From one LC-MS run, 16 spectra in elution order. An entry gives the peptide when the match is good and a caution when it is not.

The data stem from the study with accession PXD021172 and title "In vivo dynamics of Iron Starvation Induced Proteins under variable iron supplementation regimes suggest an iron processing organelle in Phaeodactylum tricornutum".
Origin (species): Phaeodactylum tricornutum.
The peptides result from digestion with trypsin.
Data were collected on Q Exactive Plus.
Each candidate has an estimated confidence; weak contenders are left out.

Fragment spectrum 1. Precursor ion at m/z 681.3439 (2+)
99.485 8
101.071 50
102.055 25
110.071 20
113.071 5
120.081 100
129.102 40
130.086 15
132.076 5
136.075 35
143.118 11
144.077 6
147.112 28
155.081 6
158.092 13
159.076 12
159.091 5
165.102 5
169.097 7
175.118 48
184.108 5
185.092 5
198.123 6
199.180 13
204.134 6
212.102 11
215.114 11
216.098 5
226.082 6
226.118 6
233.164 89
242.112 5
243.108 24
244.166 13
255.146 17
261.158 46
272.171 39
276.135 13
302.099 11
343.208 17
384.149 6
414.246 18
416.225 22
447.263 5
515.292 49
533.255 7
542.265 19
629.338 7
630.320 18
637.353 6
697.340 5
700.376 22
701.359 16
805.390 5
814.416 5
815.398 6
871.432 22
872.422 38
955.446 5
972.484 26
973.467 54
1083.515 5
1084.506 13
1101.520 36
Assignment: LFQTGNAN[Deamidated]TAAPR (90%); else LFQTGN[Deamidated]ANTAAPR (5%)
The fragments leave the site open.
Mods: deamidation on N8
Calculated monoisotopic mass: 1360.6735 Da
Precursor mass error: -0.2 ppm
Share of listed intensity explained: 62%
Order not fixed by the main ion series: L1-F2
Peak labels for the first candidate: 175.118 = y1, 272.171 = y2, 343.208 = y3, 414.246 = y4, 515.292 = y5, 630.320 = y6, 701.359 = y7, 815.398 = y8, 872.422 = y9, 973.467 = y10, 1101.520 = y11, 261.158 = b2, 158.092 = y1-NH3, 255.146 = y2-NH3, 1083.515 = y11-H2O, 1084.506 = y11-NH3, 542.265 = y11-H2O(2+), 233.164 = a2, 159.076 = internal TG, 169.097 = internal AP, 243.108 = internal GNA, 276.135 = internal FQ, 101.071 = immonium Q, 120.081 = immonium F

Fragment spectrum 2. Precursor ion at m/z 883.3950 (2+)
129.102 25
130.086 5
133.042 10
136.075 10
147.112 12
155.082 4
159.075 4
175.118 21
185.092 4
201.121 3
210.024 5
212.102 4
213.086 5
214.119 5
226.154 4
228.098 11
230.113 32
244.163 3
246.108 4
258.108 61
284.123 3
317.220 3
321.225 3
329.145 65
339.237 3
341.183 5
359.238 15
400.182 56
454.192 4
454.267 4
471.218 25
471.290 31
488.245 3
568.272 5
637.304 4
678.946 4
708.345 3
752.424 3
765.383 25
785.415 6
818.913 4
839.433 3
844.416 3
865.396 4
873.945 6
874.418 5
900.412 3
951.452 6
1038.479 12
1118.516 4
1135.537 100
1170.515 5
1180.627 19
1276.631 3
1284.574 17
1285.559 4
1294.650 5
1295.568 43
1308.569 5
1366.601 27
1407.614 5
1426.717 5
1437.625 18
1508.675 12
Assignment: [Carbamidomethyl]-AEAAAC[Carbamidomethyl]PSGEGFSDLAR (60%); else AE[Carbamidomethyl]AAAC[Carbamidomethyl]PSGEGFSDLAR (10%); else something unlisted (30%)
The fragments leave the site open.
Peak labels for the first candidate: 175.118 = y1, 359.238 = y3, 765.383 = y7, 951.452 = y9, 1038.479 = y10, 1135.537 = y11, 568.272 = y11(2+), 1295.568 = y12, 1366.601 = y13, 1437.625 = y14, 1508.675 = y15, 258.108 = b2, 329.145 = b3, 400.182 = b4, 471.218 = b5, 1118.516 = y11-NH3, 230.113 = a2, 185.092 = internal PS, 214.119 = internal AAA, 133.042 = immonium C(cam)

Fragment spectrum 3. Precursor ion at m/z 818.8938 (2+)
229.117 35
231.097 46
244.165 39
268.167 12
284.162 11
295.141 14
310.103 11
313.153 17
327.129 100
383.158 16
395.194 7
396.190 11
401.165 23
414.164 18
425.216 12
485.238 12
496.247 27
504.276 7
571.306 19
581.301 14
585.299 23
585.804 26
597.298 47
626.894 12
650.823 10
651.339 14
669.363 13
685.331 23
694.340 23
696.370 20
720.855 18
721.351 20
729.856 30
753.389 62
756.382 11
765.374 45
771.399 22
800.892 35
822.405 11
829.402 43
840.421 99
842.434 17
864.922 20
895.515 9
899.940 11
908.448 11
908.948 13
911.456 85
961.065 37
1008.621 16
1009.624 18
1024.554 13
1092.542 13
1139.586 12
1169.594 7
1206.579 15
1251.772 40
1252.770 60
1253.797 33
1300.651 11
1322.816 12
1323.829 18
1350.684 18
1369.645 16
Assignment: AGASPNDLASGVTASYR (90%)
Mods: none
Calculated monoisotopic mass: 1635.7853 Da
Precursor mass error: -7.5 ppm
Share of listed intensity explained: 35%
Order not fixed by the main ion series: A1-S4, P5-N6, S15-R17
Peak labels: 425.216 = y3, 496.247 = y4, 597.298 = y5, 696.370 = y6, 753.389 = y7, 840.421 = y8, 911.456 = y9, 1024.554 = y10, 1139.586 = y11, 1350.684 = y13, 822.405 = y8-H2O, 313.153 = internal GASP, 327.129 = internal PND, 414.164 = internal SPND

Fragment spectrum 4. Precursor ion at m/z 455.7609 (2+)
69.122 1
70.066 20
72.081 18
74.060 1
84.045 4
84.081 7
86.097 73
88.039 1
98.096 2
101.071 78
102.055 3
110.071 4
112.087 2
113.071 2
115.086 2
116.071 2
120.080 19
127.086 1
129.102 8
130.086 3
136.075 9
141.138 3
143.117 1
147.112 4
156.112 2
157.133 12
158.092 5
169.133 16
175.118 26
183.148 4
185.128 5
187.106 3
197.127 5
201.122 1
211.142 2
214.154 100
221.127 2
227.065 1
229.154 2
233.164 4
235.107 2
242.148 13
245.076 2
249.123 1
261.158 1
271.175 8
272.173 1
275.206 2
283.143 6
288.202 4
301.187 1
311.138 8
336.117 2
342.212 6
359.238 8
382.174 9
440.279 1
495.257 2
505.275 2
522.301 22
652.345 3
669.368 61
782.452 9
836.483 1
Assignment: [Carbamidomethyl]-ALFYALR (85%); else something unlisted (15%)
Mods: carbamidomethylation on the N-terminus
Calculated monoisotopic mass: 909.5072 Da
Precursor mass error: +0.0 ppm
Share of listed intensity explained: 78%
Order not fixed by the main ion series: none
Peak labels: 175.118 = y1, 288.202 = y2, 359.238 = y3, 522.301 = y4, 669.368 = y5, 782.452 = y6, 242.148 = b2, 158.092 = y1-NH3, 271.175 = y2-NH3, 342.212 = y3-NH3, 505.275 = y4-NH3, 652.345 = y5-NH3, 101.071 = a1, 214.154 = a2, 157.133 = internal AL-CO, 185.128 = internal AL, 233.164 = internal LF-CO, 235.107 = internal YA, 261.158 = internal LF, 283.143 = internal FY-CO, 311.138 = internal FY, 382.174 = internal FYA, 495.257 = internal LFYA, 86.097 = immonium L/I, 112.087 = immonium R-NH3, 120.080 = immonium F, 136.075 = immonium Y

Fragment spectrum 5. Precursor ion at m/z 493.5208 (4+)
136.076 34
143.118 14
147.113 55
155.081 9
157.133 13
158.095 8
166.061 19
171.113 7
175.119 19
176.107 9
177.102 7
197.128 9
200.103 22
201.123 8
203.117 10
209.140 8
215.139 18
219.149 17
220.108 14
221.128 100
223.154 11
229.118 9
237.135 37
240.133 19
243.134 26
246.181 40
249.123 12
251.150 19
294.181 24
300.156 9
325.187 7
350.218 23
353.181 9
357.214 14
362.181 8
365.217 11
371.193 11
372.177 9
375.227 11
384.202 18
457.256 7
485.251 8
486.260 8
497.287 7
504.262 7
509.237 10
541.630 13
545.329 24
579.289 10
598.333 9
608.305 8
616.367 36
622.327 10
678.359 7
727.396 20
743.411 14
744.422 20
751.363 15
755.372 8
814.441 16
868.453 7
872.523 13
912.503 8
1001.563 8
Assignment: TFVHLEELEKQAGLEVK via the M+1 peak (99%)
Mods: none
Calculated monoisotopic mass: 1969.0520 Da
Share of listed intensity explained: 66%
Order not fixed by the main ion series: T1-F2, E6-L8, G13-L14
Peak labels: 147.113 = y1, 246.181 = y2, 375.227 = y3, 545.329 = y5, 616.367 = y6, 744.422 = y7, 872.523 = y8, 1001.563 = y9, 743.411 = y13(2+), 541.630 = y14(3+), 249.123 = b2, 485.251 = b4, 598.333 = b5, 357.214 = y3-H2O, 727.396 = y7-NH3, 678.359 = y12-NH3(2+), 221.128 = a2, 457.256 = a4, 143.118 = internal GL-CO, 171.113 = internal GL, 200.103 = internal QA, 201.123 = internal EV-CO, 209.140 = internal VH-CO, 215.139 = internal LE-CO, 223.154 = internal HL-CO, 229.118 = internal EV, 237.135 = internal VH, 243.134 = internal LE, 251.150 = internal HL, 300.156 = internal GLE, 350.218 = internal VHL, 371.193 = internal AGLE, 372.177 = internal LEE, 384.202 = internal FVH, 497.287 = internal FVHL, 509.237 = internal HLEE

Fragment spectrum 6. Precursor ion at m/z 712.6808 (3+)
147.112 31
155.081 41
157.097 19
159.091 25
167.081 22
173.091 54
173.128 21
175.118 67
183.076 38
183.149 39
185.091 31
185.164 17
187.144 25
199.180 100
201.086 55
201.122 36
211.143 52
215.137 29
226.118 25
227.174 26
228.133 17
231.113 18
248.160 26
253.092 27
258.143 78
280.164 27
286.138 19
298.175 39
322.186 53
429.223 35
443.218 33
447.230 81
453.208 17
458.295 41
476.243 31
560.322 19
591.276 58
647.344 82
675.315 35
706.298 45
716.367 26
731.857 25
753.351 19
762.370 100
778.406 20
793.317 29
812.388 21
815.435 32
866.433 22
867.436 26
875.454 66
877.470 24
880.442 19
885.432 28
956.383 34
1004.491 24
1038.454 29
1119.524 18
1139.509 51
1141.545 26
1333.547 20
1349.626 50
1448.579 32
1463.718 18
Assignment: IIPLIHDTFESYDDETAR via the M+1 peak (99%)
Mods: none
Calculated monoisotopic mass: 2134.0219 Da
Share of listed intensity explained: 19%
Order not fixed by the main ion series: P3-I5, T8-E10, S11-Y12, E15-A17
Peak labels: 175.118 = y1, 476.243 = y4, 591.276 = y5, 706.298 = y6, 956.383 = y8, 1333.547 = y11, 1448.579 = y12, 793.317 = y13(2+), 227.174 = b2, 199.180 = a2

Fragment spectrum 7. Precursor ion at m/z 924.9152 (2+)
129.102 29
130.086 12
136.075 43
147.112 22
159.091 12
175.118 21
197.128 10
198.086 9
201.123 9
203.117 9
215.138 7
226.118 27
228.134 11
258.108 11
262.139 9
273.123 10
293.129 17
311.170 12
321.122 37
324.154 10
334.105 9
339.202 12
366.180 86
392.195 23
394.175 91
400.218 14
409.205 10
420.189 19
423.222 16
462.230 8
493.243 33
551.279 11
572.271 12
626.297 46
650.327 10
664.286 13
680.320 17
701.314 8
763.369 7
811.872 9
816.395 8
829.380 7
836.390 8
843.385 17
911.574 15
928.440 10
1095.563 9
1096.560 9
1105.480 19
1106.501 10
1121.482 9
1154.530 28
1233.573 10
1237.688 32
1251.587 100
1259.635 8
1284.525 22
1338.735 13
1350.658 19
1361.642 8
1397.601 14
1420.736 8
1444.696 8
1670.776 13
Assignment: AM[Oxidation]DAGQ[Deamidated]YNFAIAFQER (20%); else AM[Oxidation]DAGQYN[Deamidated]FAIAFQER (10%); else something unlisted (70%)
The fragments leave the site open.
Peak labels for the first candidate: 175.118 = y1, 650.327 = y5, 1095.563 = y9, 1444.696 = y12, 334.105 = b3, 136.075 = immonium Y, 1096.560 = y9 13C

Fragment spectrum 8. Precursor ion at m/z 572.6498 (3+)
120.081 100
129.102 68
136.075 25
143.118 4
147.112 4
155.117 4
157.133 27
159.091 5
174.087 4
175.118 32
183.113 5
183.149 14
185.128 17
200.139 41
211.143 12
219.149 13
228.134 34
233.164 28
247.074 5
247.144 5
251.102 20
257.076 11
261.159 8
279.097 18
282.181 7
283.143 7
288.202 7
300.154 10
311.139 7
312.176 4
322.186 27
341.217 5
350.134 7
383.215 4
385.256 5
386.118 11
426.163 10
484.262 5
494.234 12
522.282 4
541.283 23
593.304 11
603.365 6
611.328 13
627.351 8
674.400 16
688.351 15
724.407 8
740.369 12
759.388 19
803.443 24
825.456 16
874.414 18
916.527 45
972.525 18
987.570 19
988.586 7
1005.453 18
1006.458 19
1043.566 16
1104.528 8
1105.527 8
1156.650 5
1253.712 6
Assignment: LFNSPLAFTLGHEIR via the M+1 peak (99%)
Mods: none
Calculated monoisotopic mass: 1713.9202 Da
Share of listed intensity explained: 30%
Order not fixed by the main ion series: L1-F2, N3-S4, G11-E13
Peak labels: 175.118 = y1, 288.202 = y2, 611.328 = y5, 724.407 = y6, 825.456 = y7, 972.525 = y8, 1043.566 = y9, 522.282 = y9(2+), 1156.650 = y10, 1253.712 = y11, 627.351 = y11(2+), 261.159 = b2, 541.283 = b5-H2O, 233.164 = a2, 282.181 = internal PLA, 120.081 = immonium F

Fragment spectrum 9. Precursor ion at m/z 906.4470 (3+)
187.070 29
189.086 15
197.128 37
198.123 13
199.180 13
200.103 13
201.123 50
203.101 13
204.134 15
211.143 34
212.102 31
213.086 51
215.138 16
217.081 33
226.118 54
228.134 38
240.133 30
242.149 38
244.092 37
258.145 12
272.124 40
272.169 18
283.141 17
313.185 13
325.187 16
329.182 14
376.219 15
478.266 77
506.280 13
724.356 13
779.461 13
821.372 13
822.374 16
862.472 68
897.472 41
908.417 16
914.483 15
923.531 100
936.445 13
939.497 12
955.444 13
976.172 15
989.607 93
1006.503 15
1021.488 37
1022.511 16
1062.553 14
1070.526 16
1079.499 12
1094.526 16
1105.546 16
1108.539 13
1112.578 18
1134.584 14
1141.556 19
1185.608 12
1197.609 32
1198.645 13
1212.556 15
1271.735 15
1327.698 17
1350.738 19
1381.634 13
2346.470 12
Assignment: AVTSLAYADGGKDGEFLISGSWDGTAK via the M+1 peak (60%); else something unlisted (40%)
Peak labels: 376.219 = y4, 821.372 = y8, 908.417 = y9, 1021.488 = y10, 1006.503 = b11, 1134.584 = b12, 201.123 = y2-NH3, 822.374 = y8 13C

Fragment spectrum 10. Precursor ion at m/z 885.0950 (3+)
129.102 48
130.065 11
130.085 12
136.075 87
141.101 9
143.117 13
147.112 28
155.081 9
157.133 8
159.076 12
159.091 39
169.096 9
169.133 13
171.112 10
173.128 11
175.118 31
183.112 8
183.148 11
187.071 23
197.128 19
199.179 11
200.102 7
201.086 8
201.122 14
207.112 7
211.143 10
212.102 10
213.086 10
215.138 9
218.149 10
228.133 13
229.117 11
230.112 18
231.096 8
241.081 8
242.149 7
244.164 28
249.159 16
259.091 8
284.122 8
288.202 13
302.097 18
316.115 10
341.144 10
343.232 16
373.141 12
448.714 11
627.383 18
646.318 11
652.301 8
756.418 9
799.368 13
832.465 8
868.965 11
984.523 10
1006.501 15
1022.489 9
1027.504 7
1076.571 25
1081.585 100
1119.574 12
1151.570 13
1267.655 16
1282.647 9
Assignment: NTGHLEFPLAAYVM[Oxidation]AGSAD[Carbamidomethyl]NGFVAK (35%); else something unlisted (65%)
Peak labels: 147.112 = y1, 218.149 = y2, 1022.489 = y10, 652.301 = b6, 799.368 = b7, 448.714 = b8(2+), 1151.570 = b11, 129.102 = y1-H2O, 130.085 = y1-NH3, 201.122 = y2-NH3, 136.075 = immonium Y

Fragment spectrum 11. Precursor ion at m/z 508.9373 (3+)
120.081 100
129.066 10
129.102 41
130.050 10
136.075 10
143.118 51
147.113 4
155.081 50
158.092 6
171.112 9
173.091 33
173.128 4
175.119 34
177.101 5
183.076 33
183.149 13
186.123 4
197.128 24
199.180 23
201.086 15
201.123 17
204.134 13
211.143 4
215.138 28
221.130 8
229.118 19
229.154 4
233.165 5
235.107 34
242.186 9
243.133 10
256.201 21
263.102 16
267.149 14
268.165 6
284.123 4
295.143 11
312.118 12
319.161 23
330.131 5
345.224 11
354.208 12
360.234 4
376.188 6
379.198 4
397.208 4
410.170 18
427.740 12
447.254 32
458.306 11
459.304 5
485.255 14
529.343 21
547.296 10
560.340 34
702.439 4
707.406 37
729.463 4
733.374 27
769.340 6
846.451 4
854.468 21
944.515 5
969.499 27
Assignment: EAEIIDFFLKD[Carbamidomethyl]K (70%); else EAEIIDFFLKDK[Carbamidomethyl] (5%); else something unlisted (25%)
The fragments leave the site open.
Peak labels for the first candidate: 147.113 = y1, 319.161 = y2, 447.254 = y3, 560.340 = y4, 707.406 = y5, 354.208 = y5(2+), 854.468 = y6, 427.740 = y6(2+), 969.499 = y7, 485.255 = y7(2+), 201.086 = b2, 330.131 = b3, 129.102 = y1-H2O, 183.076 = b2-H2O, 312.118 = b3-H2O, 173.091 = a2, 376.188 = internal IDF, 410.170 = internal DFF, 120.081 = immonium F

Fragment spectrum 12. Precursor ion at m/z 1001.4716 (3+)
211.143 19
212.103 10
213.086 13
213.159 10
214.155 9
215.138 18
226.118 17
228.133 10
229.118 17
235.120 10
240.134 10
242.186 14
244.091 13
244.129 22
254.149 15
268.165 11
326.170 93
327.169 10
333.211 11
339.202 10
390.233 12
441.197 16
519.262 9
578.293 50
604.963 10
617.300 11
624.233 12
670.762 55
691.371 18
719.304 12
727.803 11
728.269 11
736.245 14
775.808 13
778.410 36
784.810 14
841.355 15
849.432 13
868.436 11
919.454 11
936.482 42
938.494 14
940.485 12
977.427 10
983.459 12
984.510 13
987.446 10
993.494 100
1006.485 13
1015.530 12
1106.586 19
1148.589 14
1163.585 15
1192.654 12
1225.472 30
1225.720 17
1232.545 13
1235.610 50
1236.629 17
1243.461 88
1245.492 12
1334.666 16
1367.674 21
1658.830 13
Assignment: HPELGC[Carbamidomethyl]FGDDDPIDVVEIGSASLGMGSVK via the M+1 peak (99%)
Mods: carbamidomethylation on C6
Calculated monoisotopic mass: 3000.3845 Da
Share of listed intensity explained: 63%
Order not fixed by the main ion series: H1-P2, E3-F7, G8-D11, I13-D14, G24-M25, S27-K29
Peak labels: 333.211 = y3, 390.233 = y4, 578.293 = y6, 691.371 = y7, 778.410 = y8, 849.432 = y9, 936.482 = y10, 993.494 = y11, 1106.586 = y12, 1235.610 = y13, 1334.666 = y14, 235.120 = b2, 841.355 = b7, 1243.461 = b11, 670.762 = b12(2+), 784.810 = b14(2+), 919.454 = y10-NH3, 1225.472 = b11-H2O, 775.808 = b14-H2O(2+), 211.143 = internal PI, 213.086 = internal DP, 226.118 = internal GSV-H2O, 229.118 = internal ID, 244.129 = internal GSV, 326.170 = internal DPI, 441.197 = internal DDPI

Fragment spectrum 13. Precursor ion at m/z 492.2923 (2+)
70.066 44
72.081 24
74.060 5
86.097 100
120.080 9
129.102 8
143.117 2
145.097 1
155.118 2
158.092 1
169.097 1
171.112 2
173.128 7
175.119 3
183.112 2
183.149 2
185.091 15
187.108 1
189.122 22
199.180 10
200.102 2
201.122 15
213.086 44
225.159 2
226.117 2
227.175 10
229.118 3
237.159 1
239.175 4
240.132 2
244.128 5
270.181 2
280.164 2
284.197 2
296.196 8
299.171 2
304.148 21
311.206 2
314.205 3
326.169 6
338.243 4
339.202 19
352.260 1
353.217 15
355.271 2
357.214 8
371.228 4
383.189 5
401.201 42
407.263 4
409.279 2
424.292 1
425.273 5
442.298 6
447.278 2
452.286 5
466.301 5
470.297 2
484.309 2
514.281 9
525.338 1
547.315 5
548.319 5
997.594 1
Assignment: LGVSILPD[Carbamidomethyl]L (40%); else something unlisted (60%)
Peak labels: 304.148 = y2, 401.201 = y3, 514.281 = y4, 171.112 = b2, 270.181 = b3, 357.214 = b4, 470.297 = b5, 383.189 = y3-H2O, 339.202 = b4-H2O, 452.286 = b5-H2O, 143.117 = a2, 442.298 = a5, 169.097 = internal VS-H2O, 173.128 = internal SI-CO, 183.112 = internal SI-H2O, 187.108 = internal VS, 199.180 = internal IL-CO, 201.122 = internal SI, 226.117 = internal GVS-H2O, 227.175 = internal IL, 244.128 = internal GVS, 296.196 = internal SIL-H2O, 314.205 = internal SIL, 70.066 = immonium P, 72.081 = immonium V, 86.097 = immonium L/I

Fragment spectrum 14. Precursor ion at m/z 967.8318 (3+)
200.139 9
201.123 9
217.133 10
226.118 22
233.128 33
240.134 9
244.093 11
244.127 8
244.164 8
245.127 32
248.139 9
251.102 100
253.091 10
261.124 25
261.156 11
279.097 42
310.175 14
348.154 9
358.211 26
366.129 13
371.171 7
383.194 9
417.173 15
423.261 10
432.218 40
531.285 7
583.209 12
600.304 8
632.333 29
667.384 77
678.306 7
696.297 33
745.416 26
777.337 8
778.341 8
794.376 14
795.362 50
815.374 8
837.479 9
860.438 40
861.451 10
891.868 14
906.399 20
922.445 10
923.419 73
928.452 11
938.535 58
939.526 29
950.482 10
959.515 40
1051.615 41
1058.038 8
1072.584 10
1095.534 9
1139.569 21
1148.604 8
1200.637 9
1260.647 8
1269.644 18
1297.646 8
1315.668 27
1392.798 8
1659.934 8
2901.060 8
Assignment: HDSQN[Deamidated]LVQPGFDGLNNLITGLPFLYK (65%); else HDSQ[Deamidated]NLVQPGFDGLNNLITGLPFLYK (20%)
The fragments leave the site open.
Peak labels for the first candidate: 310.175 = y2, 423.261 = y3, 667.384 = y5, 837.479 = y7, 938.535 = y8, 1051.615 = y9, 1392.798 = y12, 253.091 = b2, 583.209 = b5, 696.297 = b6, 795.362 = b7, 923.419 = b8, 1659.934 = y15-H2O, 778.341 = b7-NH3, 906.399 = b8-NH3, 358.211 = internal LPF, 417.173 = internal PGFD

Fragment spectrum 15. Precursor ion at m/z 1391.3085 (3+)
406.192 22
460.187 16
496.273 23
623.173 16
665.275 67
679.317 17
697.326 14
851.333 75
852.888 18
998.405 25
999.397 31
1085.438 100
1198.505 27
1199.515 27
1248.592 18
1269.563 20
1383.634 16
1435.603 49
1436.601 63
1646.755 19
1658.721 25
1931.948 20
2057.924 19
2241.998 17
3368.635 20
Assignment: VEAQNHTFTYDEPIGVEALTQAVC[Carbamidomethyl]DLALSFGEGSDGDSK via the M+1 peak (60%); else something unlisted (40%)
Peak labels: 406.192 = y4, 665.275 = y7, 851.333 = y9, 998.405 = y10, 1085.438 = y11, 1198.505 = y12, 1269.563 = y13, 679.317 = b6, 1435.603 = b12, 1248.592 = b23-H2O(2+), 460.187 = internal C[Carbamidomethyl]DLA, 496.273 = internal PIGVE, 1199.515 = y12 13C, 1436.601 = b12 13C

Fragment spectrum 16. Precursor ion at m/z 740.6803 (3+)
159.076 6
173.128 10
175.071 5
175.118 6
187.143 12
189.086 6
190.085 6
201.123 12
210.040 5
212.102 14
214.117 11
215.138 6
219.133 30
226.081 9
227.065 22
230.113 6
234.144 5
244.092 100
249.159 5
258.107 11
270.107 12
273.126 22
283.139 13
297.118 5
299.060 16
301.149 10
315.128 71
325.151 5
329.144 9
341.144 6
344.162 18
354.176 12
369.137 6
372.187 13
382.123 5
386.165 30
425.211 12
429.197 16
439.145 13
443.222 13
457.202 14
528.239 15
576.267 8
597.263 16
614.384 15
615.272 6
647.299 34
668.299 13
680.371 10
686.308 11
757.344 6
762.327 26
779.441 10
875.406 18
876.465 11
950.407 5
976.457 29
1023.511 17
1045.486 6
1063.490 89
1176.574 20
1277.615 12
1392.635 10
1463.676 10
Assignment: not identified